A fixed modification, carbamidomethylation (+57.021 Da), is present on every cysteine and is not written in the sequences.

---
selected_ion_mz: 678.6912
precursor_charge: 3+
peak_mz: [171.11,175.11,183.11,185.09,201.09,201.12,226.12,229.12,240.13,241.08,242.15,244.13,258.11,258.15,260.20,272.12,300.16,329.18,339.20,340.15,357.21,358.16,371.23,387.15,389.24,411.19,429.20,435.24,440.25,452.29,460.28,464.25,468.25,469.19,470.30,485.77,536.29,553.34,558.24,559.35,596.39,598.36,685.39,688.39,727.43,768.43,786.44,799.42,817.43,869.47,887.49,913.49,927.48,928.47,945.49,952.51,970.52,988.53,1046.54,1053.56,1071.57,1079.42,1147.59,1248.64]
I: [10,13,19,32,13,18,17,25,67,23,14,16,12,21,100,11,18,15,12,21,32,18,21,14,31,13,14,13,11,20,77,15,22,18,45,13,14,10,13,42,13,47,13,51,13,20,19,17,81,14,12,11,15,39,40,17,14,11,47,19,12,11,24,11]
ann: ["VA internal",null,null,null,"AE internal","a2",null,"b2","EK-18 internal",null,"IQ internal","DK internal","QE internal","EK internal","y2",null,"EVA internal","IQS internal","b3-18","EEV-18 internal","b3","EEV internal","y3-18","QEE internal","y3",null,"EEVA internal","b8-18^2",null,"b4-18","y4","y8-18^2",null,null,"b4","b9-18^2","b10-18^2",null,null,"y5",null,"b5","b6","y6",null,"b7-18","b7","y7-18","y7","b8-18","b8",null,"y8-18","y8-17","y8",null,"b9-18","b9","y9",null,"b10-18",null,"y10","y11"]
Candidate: LDKIQSTTTTQEEVAEKL (confident, 99%)
Mods: none; Formula: C86H148N22O34; Precursor mass error: -0.5 ppm; Cleavages seen: 15 of 17; Source protein: WD_REPEATS_REGION domain-containing protein (CELE_T02H6.1, A9D0C6); Protein's organism: Caenorhabditis elegans; Residues whose order the peaks leave open: L1-D2, K17-L18

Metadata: Sample origin: Caenorhabditis elegans. The protease used was chymotrypsin.